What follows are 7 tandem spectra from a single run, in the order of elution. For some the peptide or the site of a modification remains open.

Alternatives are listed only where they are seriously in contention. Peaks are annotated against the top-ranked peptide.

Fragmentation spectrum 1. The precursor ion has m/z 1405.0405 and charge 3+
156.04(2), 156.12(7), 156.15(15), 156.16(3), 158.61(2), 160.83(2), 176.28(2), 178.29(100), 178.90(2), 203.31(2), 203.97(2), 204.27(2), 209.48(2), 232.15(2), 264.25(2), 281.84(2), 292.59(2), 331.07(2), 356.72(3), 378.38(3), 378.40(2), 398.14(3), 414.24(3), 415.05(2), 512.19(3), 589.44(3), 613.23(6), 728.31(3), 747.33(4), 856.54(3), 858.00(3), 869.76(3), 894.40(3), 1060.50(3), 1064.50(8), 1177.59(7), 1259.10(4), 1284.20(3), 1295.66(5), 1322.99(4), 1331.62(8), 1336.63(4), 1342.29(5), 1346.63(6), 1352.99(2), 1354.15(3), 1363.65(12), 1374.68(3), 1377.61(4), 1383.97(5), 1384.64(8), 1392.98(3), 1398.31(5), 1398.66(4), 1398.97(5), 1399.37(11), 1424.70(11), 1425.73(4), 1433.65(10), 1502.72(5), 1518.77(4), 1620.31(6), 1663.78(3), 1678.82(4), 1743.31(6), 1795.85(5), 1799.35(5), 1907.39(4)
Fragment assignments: y6+ 747.33, y7+ 894.40, y9+ 1064.50, y10+ 1177.59, y12+ 1363.65, y16+ 1795.85, b5+ 414.24, b24++ 1295.66, b26++ 1425.73, b28++ 1518.77, y12-NH3+ 1346.63, prec-NH3+++ 1399.37
Peptide: GSVAVLIKDEEGKEMILSYLNQGDFIGELGLFEEGQER
Confidence in the match: 60%
Close rivals: something unlisted - 40%

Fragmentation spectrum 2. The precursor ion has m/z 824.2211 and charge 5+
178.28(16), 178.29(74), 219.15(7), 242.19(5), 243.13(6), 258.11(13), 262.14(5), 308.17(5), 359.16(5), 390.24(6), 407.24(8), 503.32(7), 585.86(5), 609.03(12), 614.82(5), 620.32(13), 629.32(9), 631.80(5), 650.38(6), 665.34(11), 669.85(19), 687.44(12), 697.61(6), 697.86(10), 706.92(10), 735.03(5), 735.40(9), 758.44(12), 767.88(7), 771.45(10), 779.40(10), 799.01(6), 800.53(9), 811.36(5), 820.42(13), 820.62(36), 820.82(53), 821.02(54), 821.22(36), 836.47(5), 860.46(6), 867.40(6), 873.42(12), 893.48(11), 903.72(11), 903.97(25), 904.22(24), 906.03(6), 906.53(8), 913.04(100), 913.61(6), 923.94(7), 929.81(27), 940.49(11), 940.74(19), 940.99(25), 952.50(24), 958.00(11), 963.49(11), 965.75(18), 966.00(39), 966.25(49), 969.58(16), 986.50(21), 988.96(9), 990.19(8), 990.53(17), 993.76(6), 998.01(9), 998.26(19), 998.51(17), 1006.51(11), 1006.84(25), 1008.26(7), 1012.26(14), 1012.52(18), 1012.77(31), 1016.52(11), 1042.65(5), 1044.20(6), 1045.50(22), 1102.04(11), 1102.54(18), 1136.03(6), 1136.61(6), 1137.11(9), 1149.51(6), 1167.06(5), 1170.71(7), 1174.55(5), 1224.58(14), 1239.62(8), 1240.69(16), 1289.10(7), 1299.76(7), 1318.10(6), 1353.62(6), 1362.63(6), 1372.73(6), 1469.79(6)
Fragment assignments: y2+ 262.14, y3+ 390.24, y4+ 503.32, y6+ 687.44, y7+ 800.53, y8+ 913.61, y9+ 1042.65, y10+ 1170.71, y10++ 585.86, y11+ 1299.76, y11++ 650.38, y12++ 706.92, y13++ 771.45, y15++ 893.48, y16++ 958.00, y19++ 1136.61, y22+++ 860.46, y24+++ 952.50, y25+++ 990.19, b3+ 258.11, b4+ 359.16, b11+ 1149.51, b12++ 631.80, b18++ 988.96, b19++ 1045.50, b20++ 1102.04, b20+++ 735.03, prec-H2O^5 820.62, prec-NH3^5 820.82, internal GHI 308.17, prec-NH3^5 M+1 821.02, prec-NH3^5 M+2 821.22, y25+++ M+1 990.53, b20++ M+1 1102.54, y19++ M+1 1137.11
Peptide: AGETFGEEKEAIFEGHIMLLEDEELEQEIIALIKDK
Confidence in the match: 99%
Share of listed intensity explained: 33%
Protein match: Phosphoenolpyruvate-protein phosphotransferase (ptsI, P08839)

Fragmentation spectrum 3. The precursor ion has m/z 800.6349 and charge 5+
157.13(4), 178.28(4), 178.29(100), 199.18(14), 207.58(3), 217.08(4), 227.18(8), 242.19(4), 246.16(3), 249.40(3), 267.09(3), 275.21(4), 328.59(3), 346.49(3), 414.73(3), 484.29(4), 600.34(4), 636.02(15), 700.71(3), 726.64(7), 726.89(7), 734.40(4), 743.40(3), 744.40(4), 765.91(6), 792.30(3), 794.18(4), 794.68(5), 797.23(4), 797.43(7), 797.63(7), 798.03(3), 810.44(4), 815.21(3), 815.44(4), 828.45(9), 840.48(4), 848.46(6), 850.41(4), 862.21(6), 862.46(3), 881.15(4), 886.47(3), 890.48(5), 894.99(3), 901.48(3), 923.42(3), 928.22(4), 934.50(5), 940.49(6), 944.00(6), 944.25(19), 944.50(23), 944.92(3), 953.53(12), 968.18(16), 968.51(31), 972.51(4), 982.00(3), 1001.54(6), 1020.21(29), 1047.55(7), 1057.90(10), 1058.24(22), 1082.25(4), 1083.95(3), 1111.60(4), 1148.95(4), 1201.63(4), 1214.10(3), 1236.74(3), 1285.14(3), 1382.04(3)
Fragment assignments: y2+ 275.21, y13++ 734.40, y15++ 840.48, y17++ 953.53, y17+++ 636.02, y24+++ 881.15, y25+++ 934.50, y26+++ 968.18, y28+++ 1020.21, y29+++ 1057.90, b2+ 227.18, b8+ 828.45, b20++ 1047.55, b8-H2O+ 810.44, b23-NH3++ 1201.63, a2+ 199.18, prec-NH3^5 797.23, internal AWIL 484.29, prec-NH3^5 M+1 797.43, prec-NH3^5 M+2 797.63, y26+++ M+1 968.51, y29+++ M+1 1058.24
Peptide: LISELNSALGVTC[Carbamidomethyl]VVVSHDVPEVLSIADHAWILADKK
Confidence in the match: 90%
Share of listed intensity explained: 40%
Protein match: Intermembrane phospholipid transport system ATP-binding protein MlaF (mlaF, P63388)

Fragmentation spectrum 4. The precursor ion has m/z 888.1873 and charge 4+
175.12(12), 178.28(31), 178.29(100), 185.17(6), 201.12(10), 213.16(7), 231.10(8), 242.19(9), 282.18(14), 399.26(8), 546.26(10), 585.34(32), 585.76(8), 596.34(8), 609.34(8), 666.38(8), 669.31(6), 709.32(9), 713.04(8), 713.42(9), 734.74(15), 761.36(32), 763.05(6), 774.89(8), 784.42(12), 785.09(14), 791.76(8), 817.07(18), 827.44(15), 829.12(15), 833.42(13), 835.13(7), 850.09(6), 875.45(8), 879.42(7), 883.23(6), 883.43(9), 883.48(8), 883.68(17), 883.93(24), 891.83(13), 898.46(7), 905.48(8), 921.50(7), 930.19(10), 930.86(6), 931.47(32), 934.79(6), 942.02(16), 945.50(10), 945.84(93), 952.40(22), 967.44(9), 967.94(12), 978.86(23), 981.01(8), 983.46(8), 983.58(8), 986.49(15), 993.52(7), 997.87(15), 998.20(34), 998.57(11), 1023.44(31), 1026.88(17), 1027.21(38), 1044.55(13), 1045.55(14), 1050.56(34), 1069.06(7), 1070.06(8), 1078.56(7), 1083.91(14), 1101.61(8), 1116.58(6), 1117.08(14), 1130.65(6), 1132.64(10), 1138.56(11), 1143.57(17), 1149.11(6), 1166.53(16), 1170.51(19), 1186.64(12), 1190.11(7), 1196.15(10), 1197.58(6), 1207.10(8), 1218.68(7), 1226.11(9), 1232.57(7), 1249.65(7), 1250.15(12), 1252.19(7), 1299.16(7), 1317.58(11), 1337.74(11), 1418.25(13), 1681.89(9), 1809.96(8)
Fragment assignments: y1+ 175.12, y5+ 709.32, y7+ 952.40, y8+ 1023.44, y9+ 1170.51, y9++ 585.76, y10+ 1317.58, y16++ 967.44, y20++ 1166.53, b9+ 983.58, b10+ 1130.65, b11++ 609.34, b21++ 1116.58, b22++ 1190.11, b24++ 1299.16, prec-H2O++++ 883.43, prec-NH3++++ 883.68, prec-NH3++++ M+1 883.93, y16++ M+1 967.94, b21++ M+1 1117.08
Peptide: LLKGEDITLFSPSDVPGLYDAFFADQEEFER with an M+1 precursor
Confidence in the match: 90%
Share of listed intensity explained: 18%

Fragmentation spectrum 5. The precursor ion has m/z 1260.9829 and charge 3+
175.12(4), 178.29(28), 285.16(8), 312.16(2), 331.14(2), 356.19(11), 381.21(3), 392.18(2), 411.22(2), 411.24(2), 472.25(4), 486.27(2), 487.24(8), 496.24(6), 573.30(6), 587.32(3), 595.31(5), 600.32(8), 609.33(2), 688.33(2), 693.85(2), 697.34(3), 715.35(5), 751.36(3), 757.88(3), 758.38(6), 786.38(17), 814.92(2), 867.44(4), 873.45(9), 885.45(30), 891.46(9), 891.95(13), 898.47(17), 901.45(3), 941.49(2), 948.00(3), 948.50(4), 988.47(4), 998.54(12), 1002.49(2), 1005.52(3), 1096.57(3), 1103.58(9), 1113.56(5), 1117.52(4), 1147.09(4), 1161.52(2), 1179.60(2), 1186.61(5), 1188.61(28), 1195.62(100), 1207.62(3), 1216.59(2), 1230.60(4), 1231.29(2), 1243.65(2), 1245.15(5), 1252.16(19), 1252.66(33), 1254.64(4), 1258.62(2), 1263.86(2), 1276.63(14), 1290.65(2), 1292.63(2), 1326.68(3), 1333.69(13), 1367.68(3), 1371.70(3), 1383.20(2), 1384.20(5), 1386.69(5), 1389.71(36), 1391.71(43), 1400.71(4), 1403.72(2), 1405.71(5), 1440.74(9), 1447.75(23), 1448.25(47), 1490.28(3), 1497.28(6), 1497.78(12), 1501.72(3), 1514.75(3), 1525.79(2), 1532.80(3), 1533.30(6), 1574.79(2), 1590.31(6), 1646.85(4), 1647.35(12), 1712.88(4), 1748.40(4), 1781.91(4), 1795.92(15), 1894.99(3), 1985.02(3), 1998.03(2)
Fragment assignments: y1+ 175.12, y4+ 472.25, y5+ 573.30, y6+ 688.33, y8+ 873.45, y9+ 988.47, y11+ 1216.59, y13+ 1386.69, y13++ 693.85, y17+ 1781.91, y17++ 891.46, y21++ 1096.57, b3+ 285.16, b4+ 356.19, b5+ 487.24, b6+ 600.32, b7+ 715.35, b8+ 786.38, b9+ 885.45, b10+ 998.54, b11+ 1113.56, b12+ 1276.63, b13+ 1389.71, y26-H2O++ 1383.20, b7-H2O+ 697.34, b9-H2O+ 867.44, b12-H2O+ 1258.62, b13-H2O+ 1371.70, internal PVD 312.16, internal QAM 331.14, internal IDY 392.18, internal LP[Oxidation]SP 411.22, y17++ M+1 891.95
Peptide: GVQAMLDAVIDYLP[Oxidation]SPVDVPAINGILDDGKDTPAER
Confidence in the match: 90%
Close rivals: GVQAMLDAVIDYLPSP[Oxidation]VDVPAINGILDDGKDTPAER - 5%
The peaks do not settle the modification site.
Share of listed intensity explained: 30%
Protein match: Elongation factor G (fusA, P0A6N0)

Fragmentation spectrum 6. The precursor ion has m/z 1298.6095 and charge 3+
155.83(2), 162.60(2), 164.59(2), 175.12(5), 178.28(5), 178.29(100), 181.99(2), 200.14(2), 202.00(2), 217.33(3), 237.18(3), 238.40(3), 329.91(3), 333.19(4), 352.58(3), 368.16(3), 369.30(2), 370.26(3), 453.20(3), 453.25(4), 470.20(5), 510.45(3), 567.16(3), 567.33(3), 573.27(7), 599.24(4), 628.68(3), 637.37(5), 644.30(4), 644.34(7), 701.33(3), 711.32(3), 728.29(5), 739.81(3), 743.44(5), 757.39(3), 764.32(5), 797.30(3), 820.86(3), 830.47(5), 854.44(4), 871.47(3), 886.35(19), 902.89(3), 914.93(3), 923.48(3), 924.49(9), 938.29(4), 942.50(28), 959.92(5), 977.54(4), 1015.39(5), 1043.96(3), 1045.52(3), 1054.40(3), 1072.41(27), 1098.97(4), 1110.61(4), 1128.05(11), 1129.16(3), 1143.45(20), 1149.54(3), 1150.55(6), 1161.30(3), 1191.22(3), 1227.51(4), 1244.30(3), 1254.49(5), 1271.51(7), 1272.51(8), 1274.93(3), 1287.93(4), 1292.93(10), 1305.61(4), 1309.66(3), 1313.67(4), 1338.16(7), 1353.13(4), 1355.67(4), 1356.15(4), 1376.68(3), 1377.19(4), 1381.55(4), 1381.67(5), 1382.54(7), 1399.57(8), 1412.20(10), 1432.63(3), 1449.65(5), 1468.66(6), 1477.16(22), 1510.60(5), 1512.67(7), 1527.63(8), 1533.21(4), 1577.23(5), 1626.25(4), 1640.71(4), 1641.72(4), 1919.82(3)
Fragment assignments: y4+ 470.20, y5+ 599.24, y6+ 728.29, y8+ 886.35, y9+ 1015.39, y10+ 1072.41, y11+ 1143.45, y12+ 1271.51, y13+ 1399.57, y14+ 1527.63, y14++ 764.32, y15+ 1640.71, y15++ 820.86, b6+ 644.34, b8+ 871.47, b9+ 942.50, y10-H2O+ 1054.40, y12-NH3+ 1254.49, y13-H2O+ 1381.55, y13-NH3+ 1382.54, y14-NH3+ 1510.60, b8-NH3+ 854.44, b9-H2O+ 924.49, prec-NH3+++ 1292.93, internal PQLN 453.25, internal PVNFD 573.27, internal PQLNLA 637.37, internal PVNFDA 644.30, y12+ M+1 1272.51, y15+ M+1 1641.72
Peptide: GTFPQLNLAPVNFDALFMNYLQQQAGEGTEEHQDA
Confidence in the match: 90%
Share of listed intensity explained: 38%
Protein match: Protein-export protein SecB (secB, P0AG88)

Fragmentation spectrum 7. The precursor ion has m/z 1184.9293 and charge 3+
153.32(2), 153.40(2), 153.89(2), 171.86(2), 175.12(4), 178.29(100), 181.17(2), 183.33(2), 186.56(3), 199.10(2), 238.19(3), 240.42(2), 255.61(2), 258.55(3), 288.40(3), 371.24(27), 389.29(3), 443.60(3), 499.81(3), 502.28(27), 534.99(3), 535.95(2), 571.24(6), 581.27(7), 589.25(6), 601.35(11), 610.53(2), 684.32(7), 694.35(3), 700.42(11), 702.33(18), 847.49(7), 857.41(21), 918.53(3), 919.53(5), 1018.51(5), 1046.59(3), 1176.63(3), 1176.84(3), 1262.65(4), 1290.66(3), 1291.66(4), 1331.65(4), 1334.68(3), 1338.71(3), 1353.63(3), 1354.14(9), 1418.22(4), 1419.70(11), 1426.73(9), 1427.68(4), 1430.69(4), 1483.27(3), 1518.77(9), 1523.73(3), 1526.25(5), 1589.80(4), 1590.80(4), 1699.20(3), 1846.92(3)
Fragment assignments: y1+ 175.12, y3+ 371.24, y4+ 502.28, y5+ 601.35, y6+ 700.42, y7+ 847.49, y8+ 918.53, y9+ 1046.59, y11+ 1290.66, y12+ 1419.70, y13+ 1518.77, y14+ 1589.80, b6+ 589.25, b7+ 702.33, b14+ 1523.73, b6-H2O+ 571.24, b7-H2O+ 684.32, y11+ M+1 1291.66, y14+ M+1 1590.80
Peptide: EDGTSVIPFFTSLEALQQAVEDEQAFVVMPVR
Confidence in the match: 90%
Share of listed intensity explained: 40%
Protein match: Protein SseB (sseB, P0AFZ1)

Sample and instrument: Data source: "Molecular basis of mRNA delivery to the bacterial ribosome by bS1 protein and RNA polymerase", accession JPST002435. Derived from Escherichia coli. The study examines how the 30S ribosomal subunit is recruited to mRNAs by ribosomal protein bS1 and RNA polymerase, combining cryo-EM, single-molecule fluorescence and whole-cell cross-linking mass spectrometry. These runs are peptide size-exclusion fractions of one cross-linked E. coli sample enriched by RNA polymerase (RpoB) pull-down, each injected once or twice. For digestion, trypsin was used. Fragmentation: HCD; instrument: Orbitrap Fusion Lumos.